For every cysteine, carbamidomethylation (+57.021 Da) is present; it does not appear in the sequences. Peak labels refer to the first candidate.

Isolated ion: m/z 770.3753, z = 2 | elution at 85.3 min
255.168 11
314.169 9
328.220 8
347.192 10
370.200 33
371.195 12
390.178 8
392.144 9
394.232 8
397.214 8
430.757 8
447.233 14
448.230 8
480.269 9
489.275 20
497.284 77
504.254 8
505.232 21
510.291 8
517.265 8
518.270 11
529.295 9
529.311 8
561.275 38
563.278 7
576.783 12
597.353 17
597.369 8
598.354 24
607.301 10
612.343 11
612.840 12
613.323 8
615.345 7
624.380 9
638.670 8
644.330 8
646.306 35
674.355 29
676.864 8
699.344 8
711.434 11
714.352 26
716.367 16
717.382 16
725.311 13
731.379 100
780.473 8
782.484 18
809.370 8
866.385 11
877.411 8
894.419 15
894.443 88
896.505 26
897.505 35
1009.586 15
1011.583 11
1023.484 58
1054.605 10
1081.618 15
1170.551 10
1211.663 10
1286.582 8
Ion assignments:
y4 447.233
y5 561.275
y6 674.355
y7 731.379
y8 894.443
y9 1023.484
y10 1170.551
b2 255.168
b3 370.200
b4 517.265
b5 646.306
b6 809.370
b7 866.385
y7-NH3 714.352
y8-NH3 877.411
y10-H2O^2 576.783
internal-DFE 392.144
internal-LDFE 505.232
Sequence: (ac)-VLDFEYGINTGNR, firm
Calculated mass: 1538.7365 Da
Matched intensity: 46%
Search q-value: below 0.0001
Order not shown by the fragments: V1-L2, T10-R13

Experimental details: The material is from Adineta vaga. Recorded for this sample: material: whole animal soluble protein extract. For digestion, trypsin was used. What were the spectra measured on? timsTOF Pro.